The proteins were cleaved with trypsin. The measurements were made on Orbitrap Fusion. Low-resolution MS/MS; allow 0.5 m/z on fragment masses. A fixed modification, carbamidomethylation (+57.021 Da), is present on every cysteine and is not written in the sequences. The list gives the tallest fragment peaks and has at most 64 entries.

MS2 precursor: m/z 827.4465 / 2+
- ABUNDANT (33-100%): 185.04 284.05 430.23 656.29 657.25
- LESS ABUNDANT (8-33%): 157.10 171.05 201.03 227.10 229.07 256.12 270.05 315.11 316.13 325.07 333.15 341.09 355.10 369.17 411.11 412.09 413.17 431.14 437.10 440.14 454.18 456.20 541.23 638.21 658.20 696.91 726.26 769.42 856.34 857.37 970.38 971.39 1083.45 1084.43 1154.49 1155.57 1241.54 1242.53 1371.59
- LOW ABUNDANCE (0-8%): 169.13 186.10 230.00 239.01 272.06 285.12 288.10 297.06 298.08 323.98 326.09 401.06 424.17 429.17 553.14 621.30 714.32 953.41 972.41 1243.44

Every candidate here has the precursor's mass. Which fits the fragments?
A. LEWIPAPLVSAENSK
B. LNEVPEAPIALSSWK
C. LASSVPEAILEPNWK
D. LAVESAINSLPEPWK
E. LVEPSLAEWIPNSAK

Candidate D, LAVESAINSLPEPWK.

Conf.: 99%
Peak annotations: 157.10 a2 | 185.04 b2 | 256.12 a3 | 284.05 b3 | 315.11 y2-H2O | 333.15 y2 | 412.09 y3-H2O | 413.17 b4 | 429.17 y7(2+) | 430.23 y3 | 431.14 y3+i | 541.23 y4-H2O | 553.14 b6-H2O | 621.30 y11(2+) | 638.21 y5-H2O | 656.29 y5 | 657.25 y5+i | 726.26 y13-H2O(2+) | 769.42 y6 | 856.34 y7 | 857.37 y7+i | 953.41 y8-NH3 | 970.38 y8 | 971.39 y8+i | 1083.45 y9 | 1154.49 y10 | 1155.57 y10+i | 1241.54 y11